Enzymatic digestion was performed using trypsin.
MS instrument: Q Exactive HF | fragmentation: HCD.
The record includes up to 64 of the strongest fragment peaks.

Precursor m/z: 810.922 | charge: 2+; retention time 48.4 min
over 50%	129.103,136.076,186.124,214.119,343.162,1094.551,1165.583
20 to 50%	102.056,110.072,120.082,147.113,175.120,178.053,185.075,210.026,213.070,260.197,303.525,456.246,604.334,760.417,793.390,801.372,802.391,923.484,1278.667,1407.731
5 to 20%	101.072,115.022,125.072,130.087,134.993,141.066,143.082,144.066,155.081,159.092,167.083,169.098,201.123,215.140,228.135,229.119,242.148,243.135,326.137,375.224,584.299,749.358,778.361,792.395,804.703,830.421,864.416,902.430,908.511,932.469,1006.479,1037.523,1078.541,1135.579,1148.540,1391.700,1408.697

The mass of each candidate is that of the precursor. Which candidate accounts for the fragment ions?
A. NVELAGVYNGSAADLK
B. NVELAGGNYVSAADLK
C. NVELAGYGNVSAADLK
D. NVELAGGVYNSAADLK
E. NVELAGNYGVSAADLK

Choice E (NVELAGNYGVSAADLK).

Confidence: secure, 99%
Fragment assignments: y1 (147.113) | y2 (260.197) | y3 (375.224) | y6 (604.334) | y8 (760.417) | y9 (923.484) | y10 (1037.523) | y11 (1094.551) | y12 (1165.583) | y13 (1278.667) | y14 (1407.731) | b2 (214.119) | b3 (343.162) | b4 (456.246) | b6 (584.299) | y1-H2O (129.103) | y1-NH3 (130.087) | b3-NH3 (326.137) | a2 (186.124) | precursor-NH3(2+) (802.391) | int AA (143.082) | int VE-CO (201.123) | int EL-CO (215.140) | int VE (229.119) | int LAG (242.148) | int EL (243.135) | Imm-E (102.056) | Imm-Y (136.076)